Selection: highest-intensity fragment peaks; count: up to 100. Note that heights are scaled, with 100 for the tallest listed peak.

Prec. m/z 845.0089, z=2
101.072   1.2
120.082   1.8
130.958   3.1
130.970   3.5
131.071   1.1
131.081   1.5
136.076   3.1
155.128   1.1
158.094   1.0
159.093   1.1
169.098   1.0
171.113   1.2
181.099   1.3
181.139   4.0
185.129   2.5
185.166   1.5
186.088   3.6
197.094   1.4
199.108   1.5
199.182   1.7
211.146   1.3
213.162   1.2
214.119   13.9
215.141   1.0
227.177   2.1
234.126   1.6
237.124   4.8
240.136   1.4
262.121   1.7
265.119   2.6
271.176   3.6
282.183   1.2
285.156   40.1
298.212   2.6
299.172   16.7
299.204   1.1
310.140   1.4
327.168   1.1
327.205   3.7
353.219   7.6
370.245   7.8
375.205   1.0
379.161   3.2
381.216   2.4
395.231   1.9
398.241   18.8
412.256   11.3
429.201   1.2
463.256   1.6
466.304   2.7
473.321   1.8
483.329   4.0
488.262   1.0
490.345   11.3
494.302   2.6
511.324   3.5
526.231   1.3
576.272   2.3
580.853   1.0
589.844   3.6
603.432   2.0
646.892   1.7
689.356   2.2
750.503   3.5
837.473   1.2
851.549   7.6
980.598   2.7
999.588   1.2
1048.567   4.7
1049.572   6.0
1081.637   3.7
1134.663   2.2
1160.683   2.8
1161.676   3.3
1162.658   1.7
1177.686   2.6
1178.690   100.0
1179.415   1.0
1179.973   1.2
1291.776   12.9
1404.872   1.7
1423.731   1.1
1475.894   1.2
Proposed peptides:
* VNALLPTETFIPVIR[Label:13C(6)] (almost certain)
PTMs: a heavy SILAC label on R15; Theoretical neutral mass: 1687.9968 Da; Error: +3.8 ppm; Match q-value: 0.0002; Protein: HEAT repeat-containing protein 1 (HEATR1, Q9H583); Residues: 1591-1605; Stretches of unproven order: V1-N2, P12-I14
Assignments: 181.139 -> y1, 490.345 -> y4, 603.432 -> y5, 750.503 -> y6, 851.549 -> y7, 980.598 -> y8, 1081.637 -> y9, 1178.690 -> y10, 589.844 -> y10^2, 1291.776 -> y11, 1404.872 -> y12, 1475.894 -> y13, 214.119 -> b2, 285.156 -> b3, 398.241 -> b4, 511.324 -> b5, 473.321 -> y4-17, 1160.683 -> y10-18, 1161.676 -> y10-17, 197.094 -> b2-17, 381.216 -> b4-17, 494.302 -> b5-17, 370.245 -> a4, 483.329 -> a5, 158.094 -> internal-NA-28, 171.113 -> internal-PT-28, 181.099 -> internal-PT-18, 185.129 -> internal-AL, 185.166 -> internal-VI-28, 186.088 -> internal-NA, 199.108 -> internal-PT, 199.182 -> internal-LL-28, 211.146 -> internal-LP, 213.162 -> internal-VI, 227.177 -> internal-LL, 298.212 -> internal-ALL, 299.172 -> internal-NAL, 412.256 -> internal-NALL, 429.201 -> internal-PTET, 576.272 -> internal-PTETF, 689.356 -> internal-PTETFI, 120.082 -> immonium F

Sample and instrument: The sample was taken from Homo sapiens. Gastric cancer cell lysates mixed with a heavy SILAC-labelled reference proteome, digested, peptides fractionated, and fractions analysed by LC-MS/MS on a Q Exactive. Sample conditions: strain: SNU-1; material: cells; health: stomach cancer; fraction: fraction 7. Cleavage enzyme: trypsin. MS instrument: Q Exactive | fragmentation: HCD.